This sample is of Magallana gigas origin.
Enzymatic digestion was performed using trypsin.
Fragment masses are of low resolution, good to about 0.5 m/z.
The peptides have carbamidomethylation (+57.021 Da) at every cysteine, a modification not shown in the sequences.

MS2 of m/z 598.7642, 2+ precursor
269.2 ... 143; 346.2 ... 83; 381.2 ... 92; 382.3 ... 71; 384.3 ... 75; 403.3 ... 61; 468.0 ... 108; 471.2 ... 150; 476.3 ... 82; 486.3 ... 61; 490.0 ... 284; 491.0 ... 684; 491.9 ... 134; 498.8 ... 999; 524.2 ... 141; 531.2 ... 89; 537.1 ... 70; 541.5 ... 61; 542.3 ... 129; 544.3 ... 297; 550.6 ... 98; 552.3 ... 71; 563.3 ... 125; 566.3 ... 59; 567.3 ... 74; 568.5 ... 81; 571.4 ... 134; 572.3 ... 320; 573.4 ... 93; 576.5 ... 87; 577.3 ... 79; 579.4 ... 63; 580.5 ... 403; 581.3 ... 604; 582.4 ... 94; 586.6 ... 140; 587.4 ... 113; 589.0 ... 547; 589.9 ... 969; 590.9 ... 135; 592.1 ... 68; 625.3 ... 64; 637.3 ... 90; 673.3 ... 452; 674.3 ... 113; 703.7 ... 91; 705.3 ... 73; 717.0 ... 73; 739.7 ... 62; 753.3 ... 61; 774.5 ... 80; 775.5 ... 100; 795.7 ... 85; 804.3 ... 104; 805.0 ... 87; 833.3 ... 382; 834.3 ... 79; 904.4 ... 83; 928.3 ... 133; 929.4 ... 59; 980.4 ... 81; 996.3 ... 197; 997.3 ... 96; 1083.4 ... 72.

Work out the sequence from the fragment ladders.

The 2+ precursor at m/z 598.7642 corresponds to a neutral mass of 1195.514 Da.

y ions read from the C-terminal end; the starting point is water plus a proton (19.018):
y2 269.2: +250.2 = maybe H + L/I, or S + Y; order not shown
y3 384.3: +115.1 = D
y4 471.2: +86.9 = S
y5 572.3: +101.1 = T
y6 673.3: +101.0 = T
y7 833.3: +160.0 = C(+57.02)
y8 996.3: +163.0 = Y
y9 1083.4: +87.1 = S
Whole peptide (MH+) minus the last y ion: 113.1 = L/I

b ions, from the N-terminus, starting at a proton (1.007):
b ion 524.2: +523.2 = an unread stretch
b ion 625.3: +101.1 = T
b ion 928.3: +303.0 = maybe F + R, or M(+15.99) + R; order not shown
Difference between MH+ less water and the last b ion: 250.2 = maybe H + L/I, or S + Y; order not shown

From these steps alone: LSYCTTSD{250.2}. L stands for leucine or isoleucine, which have the same mass.

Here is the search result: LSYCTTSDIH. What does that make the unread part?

250.2 Da is IH, whose residues add up to 250.143.
The whole peptide comes to 1195.518 Da, against 1195.514 measured.

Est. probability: 0.99
Peak annotations: 269.2 y2, 384.3 y3, 471.2 y4, 572.3 y5, 673.3 y6, 833.3 y7, 996.3 y8, 498.8 y8²⁺, 1083.4 y9, 542.3 y9²⁺, 524.2 b4, 625.3 b5, 928.3 b8, 346.2 b3-H2O, 589.9 precursor-H2O²⁺, 573.4 y5 iso1, 674.3 y6 iso1, 834.3 y7 iso1, 929.4 b8 iso1, 997.3 y8 iso1